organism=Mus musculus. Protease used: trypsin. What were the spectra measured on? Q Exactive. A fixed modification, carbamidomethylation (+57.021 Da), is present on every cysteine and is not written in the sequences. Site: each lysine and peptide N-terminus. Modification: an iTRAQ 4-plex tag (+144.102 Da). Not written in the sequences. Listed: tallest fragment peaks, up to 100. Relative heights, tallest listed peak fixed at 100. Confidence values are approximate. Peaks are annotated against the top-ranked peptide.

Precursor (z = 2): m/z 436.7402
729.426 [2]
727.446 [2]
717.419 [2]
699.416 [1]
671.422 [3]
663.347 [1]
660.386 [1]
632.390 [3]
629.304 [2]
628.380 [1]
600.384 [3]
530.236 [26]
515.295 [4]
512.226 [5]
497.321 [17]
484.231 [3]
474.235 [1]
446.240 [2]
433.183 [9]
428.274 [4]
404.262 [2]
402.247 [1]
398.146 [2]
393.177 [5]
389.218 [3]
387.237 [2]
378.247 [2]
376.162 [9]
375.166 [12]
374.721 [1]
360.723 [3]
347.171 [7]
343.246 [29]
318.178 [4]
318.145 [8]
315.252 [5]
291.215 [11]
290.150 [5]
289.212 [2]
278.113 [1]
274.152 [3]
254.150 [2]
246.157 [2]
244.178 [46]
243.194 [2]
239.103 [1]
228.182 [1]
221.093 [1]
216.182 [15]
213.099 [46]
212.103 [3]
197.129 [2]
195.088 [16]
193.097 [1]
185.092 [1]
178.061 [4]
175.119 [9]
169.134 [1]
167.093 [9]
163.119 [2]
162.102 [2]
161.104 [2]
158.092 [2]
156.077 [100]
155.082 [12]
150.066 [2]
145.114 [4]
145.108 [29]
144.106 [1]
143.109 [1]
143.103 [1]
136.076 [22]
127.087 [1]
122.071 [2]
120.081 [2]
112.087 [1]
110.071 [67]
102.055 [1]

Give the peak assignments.
156.077 = y1, 213.099 = y2, 376.162 = y3, 433.183 = y4, 530.236 = y5, 629.304 = y6, 244.178 = b1, 343.246 = b2, 497.321 = b4, 660.386 = b5, 195.088 = y2-H2O, 216.182 = a1, 315.252 = a2, 632.390 = a5, 127.087 = PG-CO internal, 155.082 = PG internal, 169.134 = VP-CO internal, 193.097 = GY-CO internal, 197.129 = VP internal, 221.093 = GY internal, 254.150 = VPG internal, 278.113 = GYG internal, 318.145 = PGY internal, 375.166 = PGYG internal, 110.071 = H immonium, 136.076 = Y immonium, 145.108 = whole tag

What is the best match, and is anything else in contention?
VVPGYGH - near certain

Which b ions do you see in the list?
b1, b2, b4 and b5.

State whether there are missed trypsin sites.
No.

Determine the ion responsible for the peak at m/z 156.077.
The peak at m/z 156.077 is y1: the last residue (H), charge 1+.